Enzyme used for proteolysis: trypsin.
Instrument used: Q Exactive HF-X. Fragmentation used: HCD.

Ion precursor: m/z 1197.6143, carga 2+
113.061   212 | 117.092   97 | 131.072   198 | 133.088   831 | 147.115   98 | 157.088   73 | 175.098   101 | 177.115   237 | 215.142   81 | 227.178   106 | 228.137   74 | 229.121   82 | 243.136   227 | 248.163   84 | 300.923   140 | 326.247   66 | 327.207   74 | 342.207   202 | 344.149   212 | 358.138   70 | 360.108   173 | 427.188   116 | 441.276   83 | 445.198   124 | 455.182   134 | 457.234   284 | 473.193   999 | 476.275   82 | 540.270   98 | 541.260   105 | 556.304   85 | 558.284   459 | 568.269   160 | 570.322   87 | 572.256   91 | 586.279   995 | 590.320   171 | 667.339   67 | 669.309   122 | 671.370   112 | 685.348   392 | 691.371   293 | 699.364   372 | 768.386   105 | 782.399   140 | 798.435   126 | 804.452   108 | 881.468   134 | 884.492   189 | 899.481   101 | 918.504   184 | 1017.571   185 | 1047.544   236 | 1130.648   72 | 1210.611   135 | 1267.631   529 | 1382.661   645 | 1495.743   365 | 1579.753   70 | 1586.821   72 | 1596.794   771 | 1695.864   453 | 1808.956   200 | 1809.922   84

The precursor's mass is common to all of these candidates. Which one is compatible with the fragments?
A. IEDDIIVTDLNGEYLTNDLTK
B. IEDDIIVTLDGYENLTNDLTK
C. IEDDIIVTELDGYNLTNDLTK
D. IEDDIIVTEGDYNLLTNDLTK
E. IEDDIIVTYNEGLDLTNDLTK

Selected: B, IEDDIIVTLDGYENLTNDLTK.

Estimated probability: 0.99
Peak identities:
m/z 147.115: y1 +K
m/z 248.163: y2 +T
m/z 476.275: y4 +DL
m/z 590.320: y5 +N
m/z 691.371: y6 +T
m/z 804.452: y7 +L
m/z 918.504: y8 +N
m/z 1047.544: y9 +E
m/z 1210.611: y10 +Y
m/z 1267.631: y11 +G
m/z 1382.661: y12 +D
m/z 1495.743: y13 +L
m/z 1596.794: y14 +T
m/z 1695.864: y15 +V
m/z 1808.956: y16 +I
m/z 243.136: b2 +IE
m/z 473.193: b4 +DD
m/z 586.279: b5 +I
m/z 699.364: b6 +I
m/z 798.435: b7 +V
m/z 899.481: b8 +T
m/z 1579.753: y14-NH3
m/z 455.182: b4-H2O
m/z 568.269: b5-H2O
m/z 881.468: b8-H2O
m/z 215.142: a2
m/z 445.198: a4
m/z 558.284: a5
m/z 671.370: a6
m/z 227.178: int(II)
m/z 228.137: int(NL)
m/z 229.121: int(DI)
m/z 326.247: int(IIV)
m/z 342.207: int(DII)
m/z 344.149: int(DDI)
m/z 360.108: int(EDD)
m/z 441.276: int(DIIV)
m/z 457.234: int(DDII)